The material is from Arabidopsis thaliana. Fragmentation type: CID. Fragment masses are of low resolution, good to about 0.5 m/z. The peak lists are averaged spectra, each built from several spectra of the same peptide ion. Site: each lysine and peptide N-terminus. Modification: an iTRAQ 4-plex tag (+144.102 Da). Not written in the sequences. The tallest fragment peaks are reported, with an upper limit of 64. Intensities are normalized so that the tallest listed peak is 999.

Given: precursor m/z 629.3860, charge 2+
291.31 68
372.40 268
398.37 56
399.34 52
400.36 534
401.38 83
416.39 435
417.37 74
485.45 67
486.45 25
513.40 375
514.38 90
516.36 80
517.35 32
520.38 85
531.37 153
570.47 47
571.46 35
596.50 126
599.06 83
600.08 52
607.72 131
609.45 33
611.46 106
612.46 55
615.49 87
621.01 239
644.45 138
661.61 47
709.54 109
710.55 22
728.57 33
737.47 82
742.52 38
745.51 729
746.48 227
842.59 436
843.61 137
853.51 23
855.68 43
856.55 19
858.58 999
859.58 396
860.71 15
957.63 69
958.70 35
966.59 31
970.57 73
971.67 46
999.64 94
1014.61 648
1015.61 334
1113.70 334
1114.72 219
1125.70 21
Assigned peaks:
* 416.39 = y3
* 531.37 = y4
* 644.45 = y5
* 745.51 = y6
* 858.58 = y7
* 957.63 = y8
* 1014.61 = y9
* 400.36 = b3
* 513.40 = b4
* 842.59 = b7
* 970.57 = b8
* 398.37 = y3-H2O
* 596.50 = b5-H2O
* 709.54 = b6-H2O
* 372.40 = a3
* 485.45 = a4
* 401.38 = b3 isotope
* 417.37 = y3 isotope
* 746.48 = y6 isotope
* 843.61 = b7 isotope
* 859.58 = y7 isotope
* 958.70 = y8 isotope
* 971.67 = b8 isotope
* 1015.61 = y9 isotope
Top candidate: VGVITIDQLR [very strong]
Modifications: only the fixed ones
Explained intensity: 74%
Cleavages seen: 8 of 9
Source protein: Large ribosomal subunit protein uL11c (RPL11, Q9MAP3)
Residues: 166-175
Taxon: Arabidopsis thaliana
Stretches of unproven order: L9-R10